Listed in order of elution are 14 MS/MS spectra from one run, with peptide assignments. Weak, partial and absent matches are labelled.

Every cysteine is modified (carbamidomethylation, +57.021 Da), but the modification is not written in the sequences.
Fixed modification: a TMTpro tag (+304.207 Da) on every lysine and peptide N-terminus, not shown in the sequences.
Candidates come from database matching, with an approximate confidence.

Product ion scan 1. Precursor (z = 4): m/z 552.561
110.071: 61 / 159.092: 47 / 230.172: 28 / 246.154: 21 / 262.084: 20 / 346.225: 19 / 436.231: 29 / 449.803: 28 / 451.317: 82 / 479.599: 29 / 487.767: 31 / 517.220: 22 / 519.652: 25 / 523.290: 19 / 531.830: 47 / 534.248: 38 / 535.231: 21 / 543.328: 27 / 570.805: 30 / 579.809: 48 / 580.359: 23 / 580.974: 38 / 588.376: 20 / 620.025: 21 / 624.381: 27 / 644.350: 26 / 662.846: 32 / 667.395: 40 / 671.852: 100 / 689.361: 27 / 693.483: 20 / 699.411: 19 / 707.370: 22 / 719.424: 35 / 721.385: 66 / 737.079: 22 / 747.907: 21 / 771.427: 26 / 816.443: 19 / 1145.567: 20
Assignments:
y1+ +K	451.32
y2+ +E	580.36
y3+ +S	667.40
b8++	487.77
b10++ +PS	579.81
b12++ +PS	671.85
b13++ +V	721.39
b10-H2O++	570.81
b12-H2O++	662.85
Candidates, best first:
1) AGGGRPSSPSPSVVSEK, 90%
Protein's organism: Homo sapiens; Order taken from the database: A1-S8, P9-S10, P11-S12

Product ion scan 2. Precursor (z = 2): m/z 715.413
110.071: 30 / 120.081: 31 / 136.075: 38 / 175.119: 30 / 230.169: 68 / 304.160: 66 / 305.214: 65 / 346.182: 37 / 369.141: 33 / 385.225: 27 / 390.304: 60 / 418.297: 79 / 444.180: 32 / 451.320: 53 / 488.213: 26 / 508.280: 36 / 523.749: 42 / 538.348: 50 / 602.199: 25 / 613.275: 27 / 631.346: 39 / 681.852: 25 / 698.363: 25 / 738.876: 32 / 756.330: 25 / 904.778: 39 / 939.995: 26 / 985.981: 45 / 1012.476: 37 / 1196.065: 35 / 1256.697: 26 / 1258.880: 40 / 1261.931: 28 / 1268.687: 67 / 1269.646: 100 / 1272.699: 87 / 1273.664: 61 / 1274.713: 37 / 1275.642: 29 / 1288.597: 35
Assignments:
y1+ +K	451.32
y2+ +S	538.35
b1+ +L	418.30
a1+	390.30
whole tag	305.21
Candidates, best first:
1) LM[+15.9949]TPESK, 45%
2) LVEMDSK, 15%
Different peptides fit this precursor.

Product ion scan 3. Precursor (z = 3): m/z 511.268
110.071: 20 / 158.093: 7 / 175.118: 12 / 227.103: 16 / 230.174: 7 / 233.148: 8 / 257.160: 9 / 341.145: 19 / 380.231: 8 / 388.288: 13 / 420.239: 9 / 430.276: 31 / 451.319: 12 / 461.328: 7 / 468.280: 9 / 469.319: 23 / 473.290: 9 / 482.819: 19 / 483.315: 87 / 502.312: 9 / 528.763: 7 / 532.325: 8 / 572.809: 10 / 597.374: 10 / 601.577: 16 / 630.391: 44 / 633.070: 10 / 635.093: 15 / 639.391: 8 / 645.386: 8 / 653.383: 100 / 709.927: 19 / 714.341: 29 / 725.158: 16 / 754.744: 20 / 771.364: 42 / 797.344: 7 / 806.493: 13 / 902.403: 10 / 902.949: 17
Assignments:
y1+ +R	175.12
y4+ +GVV	430.28
y6+ +TV	630.39
b1+ +Y	468.28
b3+ +MD	714.34
b4+ +G	771.36
b5+ +M	902.40
y1-NH3+	158.09
y2-NH3+	257.16
Candidates, best first:
1) YMDGMTVGVVR, 99%
Protein's organism: Homo sapiens; Order taken from the database: M2-D3, T6-V7, G8-V10

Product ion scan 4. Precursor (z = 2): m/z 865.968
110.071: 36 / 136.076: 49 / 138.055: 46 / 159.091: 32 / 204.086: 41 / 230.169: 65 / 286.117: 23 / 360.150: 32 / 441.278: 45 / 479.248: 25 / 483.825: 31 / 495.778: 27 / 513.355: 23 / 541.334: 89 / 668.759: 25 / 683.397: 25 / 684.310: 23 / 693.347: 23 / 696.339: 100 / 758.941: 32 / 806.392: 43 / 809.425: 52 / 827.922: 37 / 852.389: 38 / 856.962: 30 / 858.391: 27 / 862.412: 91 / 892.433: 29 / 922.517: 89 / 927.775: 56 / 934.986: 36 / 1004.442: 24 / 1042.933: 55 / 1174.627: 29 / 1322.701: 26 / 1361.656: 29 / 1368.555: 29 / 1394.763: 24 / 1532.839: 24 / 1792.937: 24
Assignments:
y6+	922.52
b3+ +MEM	696.34
b4+ +L	809.43
p-H2O++	856.96
Candidates, best first:
1) MEMLPDTTGK, 60%

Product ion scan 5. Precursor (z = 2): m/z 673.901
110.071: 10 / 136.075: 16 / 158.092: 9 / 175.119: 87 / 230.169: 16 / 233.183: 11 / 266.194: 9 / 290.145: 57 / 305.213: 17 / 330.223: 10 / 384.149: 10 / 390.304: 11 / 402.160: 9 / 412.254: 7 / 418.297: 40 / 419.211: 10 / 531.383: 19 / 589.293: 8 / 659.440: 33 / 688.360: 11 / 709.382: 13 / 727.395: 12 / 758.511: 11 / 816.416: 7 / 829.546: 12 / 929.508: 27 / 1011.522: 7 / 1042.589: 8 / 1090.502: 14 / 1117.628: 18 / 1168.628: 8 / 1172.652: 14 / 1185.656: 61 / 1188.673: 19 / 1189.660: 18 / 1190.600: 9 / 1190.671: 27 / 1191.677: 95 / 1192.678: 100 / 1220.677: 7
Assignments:
y1+ +R	175.12
y2+ +D	290.15
y5+ +AVE	589.29
y6+ +V	688.36
y7+ +Q	816.42
y8+ +L	929.51
b1+ +L	418.30
b2+ +L	531.38
b3+ +Q	659.44
b4+ +V	758.51
b5+ +A	829.55
y1-NH3+	158.09
y3-NH3+	402.16
a1+	390.30
int(LQVA)	412.25
whole tag	305.21
Candidates, best first:
1) LLQVAVEDR, 99%
Protein's organism: Homo sapiens; Order taken from the database: V6-E7

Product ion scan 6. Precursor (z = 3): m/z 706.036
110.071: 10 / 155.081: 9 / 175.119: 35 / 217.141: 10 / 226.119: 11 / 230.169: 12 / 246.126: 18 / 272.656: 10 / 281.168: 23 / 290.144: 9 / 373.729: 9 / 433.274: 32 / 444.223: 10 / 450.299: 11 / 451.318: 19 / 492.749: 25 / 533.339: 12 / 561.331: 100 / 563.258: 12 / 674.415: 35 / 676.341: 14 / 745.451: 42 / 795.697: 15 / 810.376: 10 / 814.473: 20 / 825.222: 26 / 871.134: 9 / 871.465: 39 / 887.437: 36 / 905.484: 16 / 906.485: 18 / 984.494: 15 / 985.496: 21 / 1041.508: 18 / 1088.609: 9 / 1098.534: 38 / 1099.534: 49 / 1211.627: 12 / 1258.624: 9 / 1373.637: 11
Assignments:
y1+ +R	175.12
y2+ +D	290.14
y4+ +CL	563.26
y5+ +I	676.34
y7+ +PN	887.44
y7++	444.22
y8+ +P	984.49
y8++	492.75
y9+ +G	1041.51
y10+ +G	1098.53
y11+ +I	1211.63
b1+ +Q	433.27
b2+ +Q	561.33
b3+ +I	674.42
b4+ +A	745.45
b5+ +C	905.48
a2+	533.34
int(GP)	155.08
y10+ M+1	1099.53
Candidates, best first:
1) QQIACIGGPPNICLDR, 99%
Protein's organism: Homo sapiens; Order taken from the database: P10-N11, C13-L14

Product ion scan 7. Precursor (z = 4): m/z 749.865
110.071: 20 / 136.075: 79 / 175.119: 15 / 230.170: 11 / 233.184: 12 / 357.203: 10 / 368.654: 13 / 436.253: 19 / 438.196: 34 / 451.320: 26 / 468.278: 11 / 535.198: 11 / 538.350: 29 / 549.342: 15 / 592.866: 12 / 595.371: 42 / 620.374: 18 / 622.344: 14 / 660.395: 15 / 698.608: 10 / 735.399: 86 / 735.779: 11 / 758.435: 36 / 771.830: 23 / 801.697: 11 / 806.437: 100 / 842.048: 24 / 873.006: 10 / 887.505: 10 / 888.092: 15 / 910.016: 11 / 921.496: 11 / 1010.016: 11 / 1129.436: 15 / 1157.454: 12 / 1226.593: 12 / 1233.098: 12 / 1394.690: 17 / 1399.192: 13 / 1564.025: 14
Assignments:
y1+ +K	451.32
y2+ +S	538.35
y3+ +G	595.37
y4+ +Y	758.44
y5+ +Y	921.50
b1+ +M	436.25
b2+ +L	549.34
b3+ +A	620.37
b4+ +D	735.40
b5+ +A	806.44
b9-NH3+	1226.59
int(PPQD)	438.20
imm(Y)	136.08
Candidates, best first:
1) MLADAPPQDPSCCSGALYYGSK, 90%
Protein's organism: Homo sapiens; Order taken from the database: P6-L17

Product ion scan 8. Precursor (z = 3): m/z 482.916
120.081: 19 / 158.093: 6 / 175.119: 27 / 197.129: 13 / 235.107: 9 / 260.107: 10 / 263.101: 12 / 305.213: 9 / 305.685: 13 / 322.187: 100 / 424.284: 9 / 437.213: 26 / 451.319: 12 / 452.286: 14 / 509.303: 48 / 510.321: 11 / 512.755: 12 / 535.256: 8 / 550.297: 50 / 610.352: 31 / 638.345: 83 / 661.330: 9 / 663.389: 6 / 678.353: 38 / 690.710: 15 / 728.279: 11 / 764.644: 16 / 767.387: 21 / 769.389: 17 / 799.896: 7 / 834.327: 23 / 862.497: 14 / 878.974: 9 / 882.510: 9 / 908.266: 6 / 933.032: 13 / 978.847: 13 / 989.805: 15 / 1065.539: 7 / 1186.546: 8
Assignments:
y1+ +R	175.12
y2+ +F	322.19
y3+ +D	437.21
y4+ +L	550.30
y5+ +Q	678.35
b1+ +F	452.29
b2+ +G	509.30
b3+ +E	638.35
b4+ +M	769.39
y1-NH3+	158.09
y5-NH3+	661.33
a1+	424.28
a3+	610.35
int(DF-CO)	235.11
int(MQ)	260.11
int(DF)	263.10
imm(F)	120.08
whole tag	305.21
Candidates, best first:
1) FGEMQLDFR, 99%
Protein's organism: Homo sapiens; Order taken from the database: none

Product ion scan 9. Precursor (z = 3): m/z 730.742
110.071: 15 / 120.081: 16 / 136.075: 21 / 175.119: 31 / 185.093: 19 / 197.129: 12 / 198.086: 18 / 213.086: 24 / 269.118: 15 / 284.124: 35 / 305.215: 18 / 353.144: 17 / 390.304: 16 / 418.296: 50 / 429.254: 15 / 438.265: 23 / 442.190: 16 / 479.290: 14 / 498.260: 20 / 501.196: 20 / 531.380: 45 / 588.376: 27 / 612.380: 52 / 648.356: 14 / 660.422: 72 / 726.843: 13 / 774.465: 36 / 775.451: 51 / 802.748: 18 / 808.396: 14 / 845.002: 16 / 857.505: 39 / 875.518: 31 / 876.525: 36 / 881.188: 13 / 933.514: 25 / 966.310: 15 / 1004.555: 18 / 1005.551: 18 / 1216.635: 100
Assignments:
y1+ +R	175.12
y5+	612.38
y6+ +Y	775.45
y8+ +SA	933.51
y9+ +A	1004.56
y11+ +PD	1216.64
b1+ +I	418.30
b2+ +L	531.38
b3+ +E	660.42
b4+ +N	774.47
b5+ +T	875.52
b5-H2O+	857.51
a1+	390.30
int(PD-CO)	185.09
int(VP)	197.13
int(PD)	213.09
int(PDA)	284.12
int(PDASA)	442.19
imm(Y)	136.08
whole tag	305.22
y9+ M+1	1005.55
Candidates, best first:
1) ILENTVPDASAYPVLQR, 99%
Protein's organism: Homo sapiens; Order taken from the database: P7-D8, S10-A11, P13-Q16

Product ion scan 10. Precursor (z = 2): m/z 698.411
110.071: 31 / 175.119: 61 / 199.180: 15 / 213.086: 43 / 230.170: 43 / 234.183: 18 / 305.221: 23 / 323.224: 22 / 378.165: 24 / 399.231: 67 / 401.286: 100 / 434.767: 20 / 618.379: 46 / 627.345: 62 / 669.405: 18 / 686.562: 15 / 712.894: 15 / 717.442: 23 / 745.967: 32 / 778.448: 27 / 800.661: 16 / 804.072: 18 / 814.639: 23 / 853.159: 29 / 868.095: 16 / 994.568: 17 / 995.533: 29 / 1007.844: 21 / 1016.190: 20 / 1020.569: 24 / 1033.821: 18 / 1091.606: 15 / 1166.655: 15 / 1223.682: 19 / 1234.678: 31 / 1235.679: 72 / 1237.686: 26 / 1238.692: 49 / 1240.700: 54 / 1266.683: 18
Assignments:
y1+ +R	175.12
y3+ +LI	401.29
y6+ +VYD	778.45
y8+ +LE	1020.57
b3+ +ALE	618.38
b4+ +V	717.44
b6+ +YD	995.53
int(VYD)	378.17
Candidates, best first:
1) ALEVYDLIR, 99%
Protein's organism: Homo sapiens; Order taken from the database: L2-E3, Y5-D6

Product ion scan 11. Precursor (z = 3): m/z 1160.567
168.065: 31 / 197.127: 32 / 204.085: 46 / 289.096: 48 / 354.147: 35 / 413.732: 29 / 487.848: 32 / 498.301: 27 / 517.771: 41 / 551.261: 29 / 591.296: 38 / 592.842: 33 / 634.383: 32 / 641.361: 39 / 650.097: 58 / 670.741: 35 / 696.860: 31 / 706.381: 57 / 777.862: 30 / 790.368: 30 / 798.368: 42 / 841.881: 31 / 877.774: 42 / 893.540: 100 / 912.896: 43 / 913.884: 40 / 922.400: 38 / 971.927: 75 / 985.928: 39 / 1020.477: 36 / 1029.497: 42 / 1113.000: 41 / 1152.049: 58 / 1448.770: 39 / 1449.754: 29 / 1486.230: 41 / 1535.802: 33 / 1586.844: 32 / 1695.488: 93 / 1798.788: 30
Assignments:
y5+	893.54
b3+ +TYH	706.38
b7++	591.30
b11++	841.88
b13++ +CQ	985.93
y3-H2O+	634.38
b6-H2O++	517.77
b12-H2O++	912.90
Candidates, best first:
1) TYHFQAEDEQECQIWMSVLQNSK, 60%

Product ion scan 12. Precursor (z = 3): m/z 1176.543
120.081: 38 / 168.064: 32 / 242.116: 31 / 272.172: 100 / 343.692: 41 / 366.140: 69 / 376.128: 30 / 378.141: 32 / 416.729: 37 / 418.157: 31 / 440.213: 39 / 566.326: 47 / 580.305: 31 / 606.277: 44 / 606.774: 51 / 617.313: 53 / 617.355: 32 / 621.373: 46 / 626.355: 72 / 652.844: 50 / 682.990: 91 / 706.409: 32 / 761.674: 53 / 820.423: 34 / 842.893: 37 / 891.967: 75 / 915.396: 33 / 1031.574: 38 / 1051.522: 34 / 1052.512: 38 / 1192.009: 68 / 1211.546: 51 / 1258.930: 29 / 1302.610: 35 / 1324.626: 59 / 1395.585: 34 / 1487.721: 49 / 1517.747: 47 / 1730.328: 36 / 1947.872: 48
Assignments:
y2+ +PR	272.17
y6+	626.36
y13+	1487.72
b7+	1051.52
b8+ +C	1211.55
b9+ +L	1324.63
b4-H2O+	617.36
int(GSP)	242.12
int(SCQ)	376.13
int(CAW)	418.16
Candidates, best first:
1) GVSSCQQCLAVSPMCAWCSDEALPLGSPR, 60%

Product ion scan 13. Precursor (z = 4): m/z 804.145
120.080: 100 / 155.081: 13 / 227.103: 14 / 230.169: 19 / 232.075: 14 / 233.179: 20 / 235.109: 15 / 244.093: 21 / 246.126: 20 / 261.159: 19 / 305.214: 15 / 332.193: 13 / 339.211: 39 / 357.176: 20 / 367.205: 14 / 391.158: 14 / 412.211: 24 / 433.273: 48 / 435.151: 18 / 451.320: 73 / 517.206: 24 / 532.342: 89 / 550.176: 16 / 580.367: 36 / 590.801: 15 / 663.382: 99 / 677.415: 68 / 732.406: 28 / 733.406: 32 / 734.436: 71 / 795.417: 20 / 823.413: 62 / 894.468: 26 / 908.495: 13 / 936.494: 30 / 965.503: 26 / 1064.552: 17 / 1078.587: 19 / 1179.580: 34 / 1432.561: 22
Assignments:
y1+ +K	451.32
y2+ +E	580.37
y3+ +P	677.42
y3++	339.21
y4+ +G	734.44
y5+ +C	894.47
y6+ +A	965.50
y7+ +I	1078.59
b1+ +Q	433.27
b2+ +V	532.34
b3+ +M	663.38
b4+ +C	823.41
b5+ +L	936.49
b6+ +Q	1064.55
b7+ +D	1179.58
a4+	795.42
int(GP)	155.08
int(PE)	227.10
int(AC)	232.08
int(QD)	244.09
int(IF)	261.16
int(LQD)	357.18
int(QDF)	391.16
int(FGDD)	435.15
int(CLQD)	517.21
imm(F)	120.08
whole tag	305.21
Candidates, best first:
1) QVMCLQDFFGDDDIFIACGPEK, 99%
Protein's organism: Homo sapiens; Order taken from the database: F8-F15

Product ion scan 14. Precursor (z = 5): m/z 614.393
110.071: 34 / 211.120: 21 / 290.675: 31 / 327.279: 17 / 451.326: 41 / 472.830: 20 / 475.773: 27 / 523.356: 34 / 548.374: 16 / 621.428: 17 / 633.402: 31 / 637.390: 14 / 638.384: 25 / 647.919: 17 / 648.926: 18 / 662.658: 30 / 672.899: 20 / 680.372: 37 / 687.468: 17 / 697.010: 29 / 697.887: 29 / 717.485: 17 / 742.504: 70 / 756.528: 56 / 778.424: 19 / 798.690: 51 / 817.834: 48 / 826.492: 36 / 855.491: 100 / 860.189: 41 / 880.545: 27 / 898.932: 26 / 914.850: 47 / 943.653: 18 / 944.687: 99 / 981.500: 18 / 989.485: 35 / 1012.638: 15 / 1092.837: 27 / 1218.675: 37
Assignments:
y1+ +K	451.33
y3+ +DA	637.39
y13++	1012.64
b4+	717.49
b6+ +LL	943.65
b9++ +THL	647.92
imm(H)	110.07
Candidates, best first:
1) VISLLLTHLPLLKPGNLDAK, 90%
Protein's organism: Homo sapiens; Order taken from the database: V1-L4, H8-L9, P10-L17, D18-A19

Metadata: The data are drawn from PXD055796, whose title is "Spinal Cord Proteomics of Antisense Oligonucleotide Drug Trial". Species of origin: Homo sapiens. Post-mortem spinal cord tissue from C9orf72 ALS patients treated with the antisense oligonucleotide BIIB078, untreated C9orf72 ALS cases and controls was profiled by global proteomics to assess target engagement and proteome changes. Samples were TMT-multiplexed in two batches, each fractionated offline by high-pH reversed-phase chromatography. Recorded for this sample: run type: fraction series; material: spinal cord tissue; extract: high-pH reversed-phase peptide fraction; fraction: 86. Digestion was done with trypsin. Mass spectrometer Orbitrap Astral, fragmentation HCD.